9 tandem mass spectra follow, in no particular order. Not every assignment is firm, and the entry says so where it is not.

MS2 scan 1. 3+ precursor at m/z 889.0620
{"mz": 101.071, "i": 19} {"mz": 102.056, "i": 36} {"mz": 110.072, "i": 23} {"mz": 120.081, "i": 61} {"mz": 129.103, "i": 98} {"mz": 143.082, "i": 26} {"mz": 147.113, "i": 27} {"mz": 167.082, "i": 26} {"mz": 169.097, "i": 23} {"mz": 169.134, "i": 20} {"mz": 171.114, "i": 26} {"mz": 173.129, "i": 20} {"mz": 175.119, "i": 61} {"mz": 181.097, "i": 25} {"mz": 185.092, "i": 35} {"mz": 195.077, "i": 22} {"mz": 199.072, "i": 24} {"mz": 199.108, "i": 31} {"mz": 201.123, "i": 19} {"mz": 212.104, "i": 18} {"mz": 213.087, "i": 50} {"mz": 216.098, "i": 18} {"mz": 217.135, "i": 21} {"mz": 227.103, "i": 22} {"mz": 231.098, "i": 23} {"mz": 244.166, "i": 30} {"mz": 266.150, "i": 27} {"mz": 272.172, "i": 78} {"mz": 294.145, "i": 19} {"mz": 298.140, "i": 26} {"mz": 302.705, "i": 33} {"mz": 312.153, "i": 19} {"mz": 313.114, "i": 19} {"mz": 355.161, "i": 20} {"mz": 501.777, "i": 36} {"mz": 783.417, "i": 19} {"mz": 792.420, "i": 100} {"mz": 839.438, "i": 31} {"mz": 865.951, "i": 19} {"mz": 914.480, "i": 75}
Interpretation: ETVDT(ph)NPFPSSAVAS(ph)PTTAGRFPR
Confidence in the match: 0.50
Next best: ETVDT(ph)NPFPS(ph)SAVASPTTAGRFPR 0.15; ETVDT(ph)NPFPSS(ph)AVASPTTAGRFPR 0.10; ET(ph)VDTNPFPSSAVAS(ph)PTTAGRFPR 0.05
Source protein: GYF domain-containing protein (NCU09657, Q7S266)
Ions assigned (best match): 102.06 -> a1, 120.08 -> Imm-F, 167.08 -> internal PS-H2O, 171.11 -> internal AV, 173.13 -> internal TV-CO, 175.12 -> y1, 181.10 -> internal PT-H2O, 185.09 -> internal PS, 199.11 -> internal PT, 201.12 -> internal TV, 212.10 -> internal NP, 213.09 -> b2-H2O, 231.10 -> b2, 272.17 -> y2, 312.15 -> b3-H2O, 501.78 -> y9++, 792.42 -> y16-H3PO4++, 865.95 -> y17-H3PO4++, 914.48 -> y18-H3PO4++

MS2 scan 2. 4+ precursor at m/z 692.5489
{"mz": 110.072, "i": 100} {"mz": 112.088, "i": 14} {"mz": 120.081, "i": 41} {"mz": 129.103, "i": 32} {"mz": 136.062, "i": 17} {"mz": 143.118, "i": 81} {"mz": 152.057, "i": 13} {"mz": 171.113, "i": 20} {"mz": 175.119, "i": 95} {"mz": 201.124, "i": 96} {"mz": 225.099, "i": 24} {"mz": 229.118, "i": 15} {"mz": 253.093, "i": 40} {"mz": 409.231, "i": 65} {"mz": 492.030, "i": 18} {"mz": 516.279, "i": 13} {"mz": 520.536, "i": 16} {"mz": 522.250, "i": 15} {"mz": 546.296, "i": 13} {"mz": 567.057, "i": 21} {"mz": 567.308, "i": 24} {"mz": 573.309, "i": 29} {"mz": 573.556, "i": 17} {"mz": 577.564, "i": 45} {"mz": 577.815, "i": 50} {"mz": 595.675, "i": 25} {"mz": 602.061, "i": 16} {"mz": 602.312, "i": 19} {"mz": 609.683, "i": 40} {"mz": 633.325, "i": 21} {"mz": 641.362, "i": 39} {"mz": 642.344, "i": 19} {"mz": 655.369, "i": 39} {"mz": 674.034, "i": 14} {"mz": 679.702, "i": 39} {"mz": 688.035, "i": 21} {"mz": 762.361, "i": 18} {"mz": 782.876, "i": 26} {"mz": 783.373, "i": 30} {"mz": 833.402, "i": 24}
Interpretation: GLGSSHGQTLS(ph)PGGS(ph)SHNLAESHPHR
Confidence in the match: 0.25
Next best: GLGSSHGQTLS(ph)PGGSS(ph)HNLAESHPHR 0.25; GLGSSHGQT(ph)LSPGGS(ph)SHNLAESHPHR 0.05; GLGSSHGQT(ph)LSPGGSS(ph)HNLAESHPHR 0.05
Ions assigned (best match): 110.07 -> Imm-H, 112.09 -> Imm-R-NH3, 143.12 -> a2, 171.11 -> b2, 175.12 -> y1, 409.23 -> y3, 522.25 -> y9-NH3++, 633.33 -> y5, 762.36 -> y6, 782.88 -> y15-H3PO4++, 783.37 -> y15-H3PO4++ isotope, 833.40 -> y7

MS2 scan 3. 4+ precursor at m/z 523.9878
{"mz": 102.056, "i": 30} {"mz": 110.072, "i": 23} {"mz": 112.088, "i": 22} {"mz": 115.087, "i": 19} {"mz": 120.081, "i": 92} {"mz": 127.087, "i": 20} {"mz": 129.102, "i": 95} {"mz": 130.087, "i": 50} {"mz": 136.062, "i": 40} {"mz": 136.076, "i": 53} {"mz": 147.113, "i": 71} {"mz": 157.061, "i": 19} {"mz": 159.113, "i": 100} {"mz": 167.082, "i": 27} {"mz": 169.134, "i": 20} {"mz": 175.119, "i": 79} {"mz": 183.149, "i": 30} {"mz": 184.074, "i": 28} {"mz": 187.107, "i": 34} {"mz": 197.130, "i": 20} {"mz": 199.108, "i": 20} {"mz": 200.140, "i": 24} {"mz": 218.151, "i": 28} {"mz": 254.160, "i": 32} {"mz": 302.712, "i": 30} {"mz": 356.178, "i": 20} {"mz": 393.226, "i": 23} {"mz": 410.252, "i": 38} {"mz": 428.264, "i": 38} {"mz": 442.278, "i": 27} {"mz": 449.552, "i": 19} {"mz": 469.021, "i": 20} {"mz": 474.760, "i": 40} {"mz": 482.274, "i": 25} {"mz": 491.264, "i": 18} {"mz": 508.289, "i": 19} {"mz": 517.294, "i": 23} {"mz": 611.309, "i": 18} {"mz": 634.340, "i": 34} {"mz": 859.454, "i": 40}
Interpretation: RPLDESSS(ph)PSRNDQPEAK
Confidence in the match: 0.50
Next best: RPLDES(ph)SSPSRNDQPEAK 0.20; RPLDESS(ph)SPSRNDQPEAK 0.20
Source protein: KH domain RNA binding protein (NCU09237, Q7SCU3)
Ions assigned (best match): 102.06 -> Imm-E, 112.09 -> Imm-R-NH3, 129.10 -> y1-H2O, 130.09 -> y1-NH3, 147.11 -> y1, 175.12 -> b3-H2O++, 200.14 -> y2-H2O, 218.15 -> y2, 254.16 -> b2, 482.27 -> b4, 611.31 -> b5

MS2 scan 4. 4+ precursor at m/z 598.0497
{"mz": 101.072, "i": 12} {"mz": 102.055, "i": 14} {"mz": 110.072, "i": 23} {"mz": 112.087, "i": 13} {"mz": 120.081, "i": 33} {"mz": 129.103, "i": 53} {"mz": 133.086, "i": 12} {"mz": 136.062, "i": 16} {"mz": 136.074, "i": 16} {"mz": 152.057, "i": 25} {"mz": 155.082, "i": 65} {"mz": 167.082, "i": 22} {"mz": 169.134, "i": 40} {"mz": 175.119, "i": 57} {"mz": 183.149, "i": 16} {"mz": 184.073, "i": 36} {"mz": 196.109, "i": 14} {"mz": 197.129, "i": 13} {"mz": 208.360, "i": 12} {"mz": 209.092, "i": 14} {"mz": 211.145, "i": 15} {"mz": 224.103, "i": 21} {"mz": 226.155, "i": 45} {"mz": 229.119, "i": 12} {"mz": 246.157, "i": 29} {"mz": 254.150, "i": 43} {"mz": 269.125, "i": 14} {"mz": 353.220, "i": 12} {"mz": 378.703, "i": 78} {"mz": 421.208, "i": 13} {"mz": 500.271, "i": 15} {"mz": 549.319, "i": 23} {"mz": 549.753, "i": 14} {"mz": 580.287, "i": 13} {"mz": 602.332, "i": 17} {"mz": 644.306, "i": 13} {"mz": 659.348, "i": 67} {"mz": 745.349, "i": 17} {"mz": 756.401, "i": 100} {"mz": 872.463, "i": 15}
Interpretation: GS(ph)PPPPETPIVEPGVVPGGGIEAR
Confidence in the match: 0.75
Next best: GSPPPPET(ph)PIVEPGVVPGGGIEAR 0.15
Source protein: Fso1 (so, Q7SDK1)
Ions assigned (best match): 102.06 -> Imm-E, 112.09 -> Imm-R-NH3, 175.12 -> y1, 224.10 -> b3-H3PO4, 246.16 -> y2, 254.15 -> internal PGV, 269.13 -> internal PGGG, 353.22 -> internal PGVV, 378.70 -> y8++, 421.21 -> internal PPPE, 602.33 -> y6, 644.31 -> b7-H3PO4, 659.35 -> y7, 745.35 -> b8-H3PO4, 756.40 -> y8

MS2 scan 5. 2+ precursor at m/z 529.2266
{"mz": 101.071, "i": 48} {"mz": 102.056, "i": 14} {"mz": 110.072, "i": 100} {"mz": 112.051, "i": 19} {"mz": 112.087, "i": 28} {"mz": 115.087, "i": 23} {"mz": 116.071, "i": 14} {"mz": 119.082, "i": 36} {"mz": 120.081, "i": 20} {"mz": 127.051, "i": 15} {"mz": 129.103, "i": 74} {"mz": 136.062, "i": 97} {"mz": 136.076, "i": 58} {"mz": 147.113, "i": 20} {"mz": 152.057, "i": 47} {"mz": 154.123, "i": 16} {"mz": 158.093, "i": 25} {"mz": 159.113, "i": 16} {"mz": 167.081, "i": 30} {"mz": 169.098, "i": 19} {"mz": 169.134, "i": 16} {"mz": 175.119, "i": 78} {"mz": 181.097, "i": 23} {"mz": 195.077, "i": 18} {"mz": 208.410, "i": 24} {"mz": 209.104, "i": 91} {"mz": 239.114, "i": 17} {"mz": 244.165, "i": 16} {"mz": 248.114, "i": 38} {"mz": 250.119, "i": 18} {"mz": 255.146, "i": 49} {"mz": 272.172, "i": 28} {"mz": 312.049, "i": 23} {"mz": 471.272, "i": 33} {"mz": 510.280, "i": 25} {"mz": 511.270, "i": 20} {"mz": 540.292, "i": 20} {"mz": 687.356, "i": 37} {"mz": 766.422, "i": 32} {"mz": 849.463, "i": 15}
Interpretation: QS(ph)PATFNGR
Confidence in the match: 0.30
Next best: QSPAT(ph)FNGR 0.25
Ions assigned (best match): 101.07 -> a1, 112.09 -> Imm-R-NH3, 120.08 -> Imm-F, 158.09 -> y1-NH3, 175.12 -> y1

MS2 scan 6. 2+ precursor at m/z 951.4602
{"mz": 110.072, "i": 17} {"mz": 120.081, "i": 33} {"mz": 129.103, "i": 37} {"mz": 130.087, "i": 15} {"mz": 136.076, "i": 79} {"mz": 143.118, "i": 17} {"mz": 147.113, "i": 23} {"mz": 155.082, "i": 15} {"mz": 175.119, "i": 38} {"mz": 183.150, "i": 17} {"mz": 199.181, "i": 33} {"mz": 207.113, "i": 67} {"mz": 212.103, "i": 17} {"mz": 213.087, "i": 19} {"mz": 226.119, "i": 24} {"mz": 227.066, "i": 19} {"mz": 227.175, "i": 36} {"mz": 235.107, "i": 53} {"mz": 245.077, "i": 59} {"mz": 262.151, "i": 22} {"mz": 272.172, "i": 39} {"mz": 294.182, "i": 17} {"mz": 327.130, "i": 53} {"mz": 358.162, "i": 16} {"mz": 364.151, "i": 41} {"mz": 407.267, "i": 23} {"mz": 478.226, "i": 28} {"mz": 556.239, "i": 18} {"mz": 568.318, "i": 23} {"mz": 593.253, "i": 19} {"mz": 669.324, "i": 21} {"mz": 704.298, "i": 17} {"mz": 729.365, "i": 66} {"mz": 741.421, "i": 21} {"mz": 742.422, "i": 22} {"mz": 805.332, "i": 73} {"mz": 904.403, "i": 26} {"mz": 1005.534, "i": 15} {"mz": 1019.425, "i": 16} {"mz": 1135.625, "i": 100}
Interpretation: S(ph)NSDLGLPPVIPGAGNGTR
Confidence in the match: 0.50
Next best: SNS(ph)DLGLPPVIPGAGNGTR 0.10
Ions assigned (best match): 175.12 -> y1, 226.12 -> internal PGA, 294.18 -> internal PPV, 407.27 -> internal LPPV, 556.24 -> b6-H3PO4, 568.32 -> y12++, 669.32 -> b7-H3PO4, 729.37 -> y8, 1135.63 -> y12

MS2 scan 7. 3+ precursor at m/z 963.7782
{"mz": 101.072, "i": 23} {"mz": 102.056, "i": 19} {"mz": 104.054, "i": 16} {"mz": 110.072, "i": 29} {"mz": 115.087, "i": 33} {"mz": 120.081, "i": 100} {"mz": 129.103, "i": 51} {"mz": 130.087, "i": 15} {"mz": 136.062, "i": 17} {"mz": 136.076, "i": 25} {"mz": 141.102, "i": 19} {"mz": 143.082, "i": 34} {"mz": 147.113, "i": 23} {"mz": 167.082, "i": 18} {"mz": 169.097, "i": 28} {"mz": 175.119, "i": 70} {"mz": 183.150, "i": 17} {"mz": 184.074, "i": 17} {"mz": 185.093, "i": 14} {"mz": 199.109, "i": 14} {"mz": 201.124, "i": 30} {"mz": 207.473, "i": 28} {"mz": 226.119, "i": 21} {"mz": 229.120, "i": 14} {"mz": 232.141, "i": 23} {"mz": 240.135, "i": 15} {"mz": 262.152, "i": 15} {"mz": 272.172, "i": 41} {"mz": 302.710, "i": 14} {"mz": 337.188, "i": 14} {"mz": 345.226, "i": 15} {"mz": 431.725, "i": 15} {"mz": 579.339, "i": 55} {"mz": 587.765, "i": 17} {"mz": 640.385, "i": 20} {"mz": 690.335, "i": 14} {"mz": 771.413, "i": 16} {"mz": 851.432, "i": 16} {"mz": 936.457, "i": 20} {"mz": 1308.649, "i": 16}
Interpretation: DAGDHPAALADSAVLAAAQAPGT(ph)PIS(ph)VSR
Confidence in the match: 0.25
Next best: DAGDHPAALADS(ph)AVLAAAQAPGTPIS(ph)VSR 0.15; DAGDHPAALADS(ph)AVLAAAQAPGT(ph)PISVSR 0.05
Ions assigned (best match): 101.07 -> Imm-Q, 110.07 -> Imm-H, 175.12 -> y1, 262.15 -> y2, 587.77 -> b13-H2O++, 640.39 -> y6-H3PO4

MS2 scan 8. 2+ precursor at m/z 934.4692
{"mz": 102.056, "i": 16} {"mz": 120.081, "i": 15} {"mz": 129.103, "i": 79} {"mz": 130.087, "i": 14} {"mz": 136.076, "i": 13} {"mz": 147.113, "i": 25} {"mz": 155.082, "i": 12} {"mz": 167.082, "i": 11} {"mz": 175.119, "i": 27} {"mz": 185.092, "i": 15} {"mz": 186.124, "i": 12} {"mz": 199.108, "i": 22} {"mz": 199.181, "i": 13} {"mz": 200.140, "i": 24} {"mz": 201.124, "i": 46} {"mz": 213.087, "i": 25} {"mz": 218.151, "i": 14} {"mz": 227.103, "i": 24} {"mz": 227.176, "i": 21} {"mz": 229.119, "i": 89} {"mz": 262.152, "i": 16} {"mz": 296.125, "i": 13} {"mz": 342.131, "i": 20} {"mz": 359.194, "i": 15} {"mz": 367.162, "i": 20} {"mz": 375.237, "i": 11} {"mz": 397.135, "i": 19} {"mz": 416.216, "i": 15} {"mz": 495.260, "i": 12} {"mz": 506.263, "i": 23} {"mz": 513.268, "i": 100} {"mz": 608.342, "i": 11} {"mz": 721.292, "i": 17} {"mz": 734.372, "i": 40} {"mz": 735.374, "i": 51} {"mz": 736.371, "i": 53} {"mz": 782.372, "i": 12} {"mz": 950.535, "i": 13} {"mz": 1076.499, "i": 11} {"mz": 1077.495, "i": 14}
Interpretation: LSAGPES(ph)PVGGPLLPGPDK
Confidence in the match: 0.90
Next best: n/a
Calculated mass: 1866.9128 Da; Matched intensity: 37%; Source protein: Developmental regulator flbA (NCU08319, V5IQ27)
Ions assigned: 102.06 -> Imm-E, 129.10 -> y1-H2O, 130.09 -> y1-NH3, 147.11 -> y1, 201.12 -> b2, 359.19 -> y3, 367.16 -> internal PGPD, 416.22 -> y4, 495.26 -> y5-H2O, 513.27 -> y5, 608.34 -> y6-H2O, 950.54 -> y10

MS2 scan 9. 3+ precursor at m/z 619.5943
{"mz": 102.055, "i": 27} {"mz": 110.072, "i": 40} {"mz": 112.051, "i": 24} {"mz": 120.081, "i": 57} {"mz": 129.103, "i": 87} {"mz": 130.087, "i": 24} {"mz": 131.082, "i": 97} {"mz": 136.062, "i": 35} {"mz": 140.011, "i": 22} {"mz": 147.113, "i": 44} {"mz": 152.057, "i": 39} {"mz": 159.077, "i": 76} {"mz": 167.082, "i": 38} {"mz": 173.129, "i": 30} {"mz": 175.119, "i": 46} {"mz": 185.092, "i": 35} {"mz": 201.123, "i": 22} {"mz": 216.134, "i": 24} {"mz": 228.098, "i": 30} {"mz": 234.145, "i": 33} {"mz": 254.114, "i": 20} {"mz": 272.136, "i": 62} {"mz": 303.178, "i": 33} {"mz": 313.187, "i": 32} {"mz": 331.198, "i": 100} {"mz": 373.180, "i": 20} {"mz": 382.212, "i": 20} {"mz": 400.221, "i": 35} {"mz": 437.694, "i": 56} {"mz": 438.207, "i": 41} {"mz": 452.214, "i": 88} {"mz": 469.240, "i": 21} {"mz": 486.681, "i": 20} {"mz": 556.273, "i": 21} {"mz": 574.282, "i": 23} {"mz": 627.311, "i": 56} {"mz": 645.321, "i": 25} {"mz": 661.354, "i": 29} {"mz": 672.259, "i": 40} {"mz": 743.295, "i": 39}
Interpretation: SAS(ph)PSKFESLASSS(ph)PSK
Confidence in the match: 0.65
Next best: SASPSKFES(ph)LASSS(ph)PSK 0.20; SASPS(ph)KFESLASSS(ph)PSK 0.05
Source protein: AMI1 protein (eat-3, Q7SDY4)
Ions assigned (best match): 102.06 -> Imm-E, 120.08 -> Imm-F, 129.10 -> y1-H2O, 130.09 -> y1-NH3, 131.08 -> a2, 147.11 -> y1, 159.08 -> b2, 167.08 -> internal PS-H2O, 173.13 -> internal SL-CO, 185.09 -> internal PS, 201.12 -> internal SL, 216.13 -> y2-H2O, 228.10 -> b3-H3PO4, 234.15 -> y2, 313.19 -> y3-H2O, 331.20 -> y3, 400.22 -> y4-H3PO4, 452.21 -> b9-H3PO4++, 574.28 -> y6-H3PO4, 645.32 -> y7-H3PO4, 672.26 -> y6, 743.30 -> y7

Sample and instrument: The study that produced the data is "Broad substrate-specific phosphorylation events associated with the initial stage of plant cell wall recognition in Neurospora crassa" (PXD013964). Sample: Neurospora crassa. Digested with trypsin. The peptides were measured on Q Exactive.